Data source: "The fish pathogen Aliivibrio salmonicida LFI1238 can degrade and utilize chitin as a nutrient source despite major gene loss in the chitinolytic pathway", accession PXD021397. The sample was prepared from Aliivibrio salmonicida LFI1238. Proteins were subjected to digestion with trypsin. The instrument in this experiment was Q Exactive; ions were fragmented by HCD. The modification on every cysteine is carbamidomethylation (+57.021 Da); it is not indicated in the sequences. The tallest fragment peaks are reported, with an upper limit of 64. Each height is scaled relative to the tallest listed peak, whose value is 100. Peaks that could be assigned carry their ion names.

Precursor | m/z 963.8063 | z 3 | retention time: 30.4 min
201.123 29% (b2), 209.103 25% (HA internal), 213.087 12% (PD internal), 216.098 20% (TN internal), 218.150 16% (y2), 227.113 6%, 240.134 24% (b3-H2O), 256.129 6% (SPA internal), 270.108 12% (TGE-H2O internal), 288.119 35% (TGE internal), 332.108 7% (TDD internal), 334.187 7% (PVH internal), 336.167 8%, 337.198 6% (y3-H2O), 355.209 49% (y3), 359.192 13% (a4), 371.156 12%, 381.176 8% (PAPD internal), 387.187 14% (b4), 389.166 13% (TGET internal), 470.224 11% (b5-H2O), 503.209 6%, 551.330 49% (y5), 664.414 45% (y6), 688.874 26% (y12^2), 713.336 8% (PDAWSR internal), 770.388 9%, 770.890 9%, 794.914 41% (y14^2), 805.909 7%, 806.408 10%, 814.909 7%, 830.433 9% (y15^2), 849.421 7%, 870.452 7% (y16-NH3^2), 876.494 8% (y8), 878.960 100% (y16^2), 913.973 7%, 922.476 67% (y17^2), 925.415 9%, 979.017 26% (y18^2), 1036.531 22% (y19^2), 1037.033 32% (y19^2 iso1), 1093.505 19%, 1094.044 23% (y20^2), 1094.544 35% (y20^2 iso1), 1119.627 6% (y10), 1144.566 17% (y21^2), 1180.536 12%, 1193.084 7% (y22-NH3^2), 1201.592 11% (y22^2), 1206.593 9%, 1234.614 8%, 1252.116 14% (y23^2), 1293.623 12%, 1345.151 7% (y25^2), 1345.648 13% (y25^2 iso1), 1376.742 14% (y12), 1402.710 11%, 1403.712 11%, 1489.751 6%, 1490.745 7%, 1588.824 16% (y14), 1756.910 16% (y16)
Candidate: VTGETNTDDLSPAPDAWSRPDIPVHAK (0.99)
Calculated monoisotopic mass: 2888.3941 Da; Precursor error: +1.0 ppm; Matched intensity: 83%; Precursor neutral mass: 2888.397 Da; Residues the ladder does not order: V1-T2, G3-E4, P14-D15, A16-W17, S18-R19, P20-D21, P23-V24, A26-K27